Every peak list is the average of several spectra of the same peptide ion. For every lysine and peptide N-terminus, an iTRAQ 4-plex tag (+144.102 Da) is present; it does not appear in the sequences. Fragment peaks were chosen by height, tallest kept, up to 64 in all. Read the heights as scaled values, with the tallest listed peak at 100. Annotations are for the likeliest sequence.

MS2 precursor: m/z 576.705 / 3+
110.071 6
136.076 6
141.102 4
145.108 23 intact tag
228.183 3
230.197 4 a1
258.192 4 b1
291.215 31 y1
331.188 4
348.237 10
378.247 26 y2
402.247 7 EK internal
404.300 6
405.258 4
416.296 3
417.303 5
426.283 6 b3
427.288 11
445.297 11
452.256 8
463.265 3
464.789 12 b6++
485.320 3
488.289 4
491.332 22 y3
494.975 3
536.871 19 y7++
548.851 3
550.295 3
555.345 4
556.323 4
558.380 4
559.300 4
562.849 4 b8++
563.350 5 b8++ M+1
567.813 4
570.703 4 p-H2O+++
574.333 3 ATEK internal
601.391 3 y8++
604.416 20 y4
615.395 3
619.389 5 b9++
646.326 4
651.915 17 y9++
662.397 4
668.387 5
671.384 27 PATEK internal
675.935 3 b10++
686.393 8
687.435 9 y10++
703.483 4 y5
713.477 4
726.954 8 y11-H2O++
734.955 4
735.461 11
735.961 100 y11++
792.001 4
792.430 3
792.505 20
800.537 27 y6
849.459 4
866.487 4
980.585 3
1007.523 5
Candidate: LPATEKPVLLSK (prob. 99%)
Modifications: only the fixed ones
Calculated mass: 1727.0922 Da

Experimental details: Derived from Plasmodium falciparum. Fragmented by HCD.